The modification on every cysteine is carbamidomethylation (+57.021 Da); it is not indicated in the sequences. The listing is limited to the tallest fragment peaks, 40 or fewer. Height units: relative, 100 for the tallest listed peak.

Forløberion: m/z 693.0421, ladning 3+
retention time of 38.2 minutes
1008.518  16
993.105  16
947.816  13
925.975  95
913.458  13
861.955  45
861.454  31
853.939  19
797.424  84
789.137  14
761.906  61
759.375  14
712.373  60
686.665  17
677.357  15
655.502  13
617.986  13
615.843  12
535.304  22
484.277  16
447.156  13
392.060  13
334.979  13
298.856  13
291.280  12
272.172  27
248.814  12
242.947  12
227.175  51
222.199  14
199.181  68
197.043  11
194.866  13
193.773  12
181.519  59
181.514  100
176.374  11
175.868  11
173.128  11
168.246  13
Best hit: LLEQAVATVQRPM[Oxidation]QYSVK (90%)
Modified residues: oxidation on M13
Elemental formula: C91H153N25O28S
Theoretical neutral mass: 2076.1038 Da
Error: +0.3 ppm
Share of listed intensity explained: 47%
Bonds covered: 5 of 17
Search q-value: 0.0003
Species: Chlamydomonas reinhardtii
Peak identities: 199.181 a2, 227.175 b2, 484.277 b4, 712.373 y12 2+, 761.906 y13 2+, 797.424 y14 2+, 861.454 y15 2+, 861.955 y15 2+ M+1, 925.975 y16 2+

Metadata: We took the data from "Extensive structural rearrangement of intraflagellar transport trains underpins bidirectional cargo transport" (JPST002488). The sample was prepared from Chlamydomonas reinhardtii. Sample conditions: strain: CC-4422 (dhc1b-3, mt+); genotype: dhc1b-3 temperature-sensitive dynein-2 heavy chain mutant; material: cilia; treatment: 34 °C for 10 hours, in situ DSSO cross-linking; medium: Tris-acetate-phosphate (TAP); extract: DSSO cross-linked peptides, size exclusion chromatography fraction; fraction: SEC C4. The proteins were cleaved with trypsin. For these measurements the instrument was Orbitrap Eclipse.